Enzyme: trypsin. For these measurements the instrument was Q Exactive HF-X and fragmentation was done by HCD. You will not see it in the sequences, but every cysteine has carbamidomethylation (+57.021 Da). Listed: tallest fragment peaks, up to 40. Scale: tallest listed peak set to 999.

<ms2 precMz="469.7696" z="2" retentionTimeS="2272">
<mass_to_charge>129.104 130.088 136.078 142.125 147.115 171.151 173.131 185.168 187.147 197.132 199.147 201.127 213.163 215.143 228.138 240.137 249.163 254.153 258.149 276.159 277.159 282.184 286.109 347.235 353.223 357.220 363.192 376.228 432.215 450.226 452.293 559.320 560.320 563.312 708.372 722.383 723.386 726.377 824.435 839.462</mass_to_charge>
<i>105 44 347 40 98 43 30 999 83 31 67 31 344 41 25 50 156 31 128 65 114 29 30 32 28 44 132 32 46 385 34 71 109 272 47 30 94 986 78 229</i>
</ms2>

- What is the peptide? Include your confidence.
  VLYLSSEK (firm, 99%)

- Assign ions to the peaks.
  y1+ 147.115, y2+ 276.159, y3+ 363.192, y4+ 450.226, y5+ 563.312, y6+ 726.377, y7+ 839.462, b2+ 213.163, b3+ 376.228, y1-H2O+ 129.104, y1-NH3+ 130.088, y2-H2O+ 258.149, y4-H2O+ 432.215, y6-H2O+ 708.372, a2+ 185.168, internal LS-CO 173.131, internal LS 201.127, internal LY-CO 249.163, internal LY 277.159, immonium Y 136.078

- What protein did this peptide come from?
  Chromosomal replication initiator protein DnaA (dnaA, A0A1D2KLJ2, Brochothrix thermosphacta), residues 177 to 184.